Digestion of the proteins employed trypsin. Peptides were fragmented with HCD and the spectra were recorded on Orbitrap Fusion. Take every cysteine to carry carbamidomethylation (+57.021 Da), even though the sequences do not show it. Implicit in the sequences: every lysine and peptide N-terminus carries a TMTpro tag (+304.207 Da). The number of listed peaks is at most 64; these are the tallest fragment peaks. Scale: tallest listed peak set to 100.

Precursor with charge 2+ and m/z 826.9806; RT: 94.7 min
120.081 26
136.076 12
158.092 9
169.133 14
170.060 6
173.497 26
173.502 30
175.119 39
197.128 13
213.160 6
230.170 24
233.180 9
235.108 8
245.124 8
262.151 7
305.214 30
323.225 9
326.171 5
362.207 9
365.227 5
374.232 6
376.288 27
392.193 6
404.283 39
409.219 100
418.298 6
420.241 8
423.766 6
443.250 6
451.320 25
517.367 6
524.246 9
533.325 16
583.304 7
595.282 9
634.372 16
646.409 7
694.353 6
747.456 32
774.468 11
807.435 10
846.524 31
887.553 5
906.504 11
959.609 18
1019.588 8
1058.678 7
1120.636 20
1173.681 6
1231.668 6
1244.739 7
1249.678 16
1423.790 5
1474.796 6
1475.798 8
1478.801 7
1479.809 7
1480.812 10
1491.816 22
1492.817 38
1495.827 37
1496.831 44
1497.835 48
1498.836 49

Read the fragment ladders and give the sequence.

The precursor ion at m/z 826.9806 carries charge 2+, so its neutral mass is 1651.947 Da.

y ladder (C-terminus first), start = water + proton (19.018):
y1 175.119: +156.101 = R
y2 262.151: +87.032 = S
y3 409.219: +147.068 = F
y4 524.246: +115.027 = D
y5 595.282: +71.036 = A
y6 694.353: +99.071 = V
y7 807.435: +113.082 = L/I
y8 906.504: +99.069 = V
y9 1019.588: +113.084 = L/I
y10 1120.636: +101.048 = T
y11 1249.678: +129.042 = E
Subtract the last y ion from the whole peptide (MH+): 403.28 = V with the terminal +304.21

Here is the b series, read from the N-terminus and starting from a proton (1.007):
b1 404.283: +403.276 = V with the terminal +304.21
b2 533.325: +129.042 = E
b3 634.372: +101.047 = T
b4 747.456: +113.084 = L/I
b5 846.524: +99.068 = V
b6 959.609: +113.085 = L/I
b7 1058.678: +99.069 = V
b(n) 1244.739: +186.061 = a gap that could be W, or A + D, or E + G
How far from the last b ion to MH+ minus water? 390.20 = an unread stretch

The peptide VETLVLVADFSR is the match, with a theoretical mass of 1651.947 Da. Caveat: nothing in these steps tells L from I.

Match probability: 99%
Fragment assignments: 120.081 Imm-F, 158.092 y1-NH3, 175.119 y1, 213.160 int LV, 235.108 int FS, 245.124 y2-NH3, 262.151 y2, 305.214 intact tag, 376.288 a1, 392.193 y3-NH3, 404.283 b1, 409.219 y3, 443.250 int ETLV, 524.246 y4, 533.325 b2, 595.282 y5, 634.372 b3, 694.353 y6, 747.456 b4, 807.435 y7, 846.524 b5, 906.504 y8, 959.609 b6, 1019.588 y9, 1058.678 b7, 1120.636 y10, 1231.668 y11-H2O, 1244.739 b9, 1249.678 y11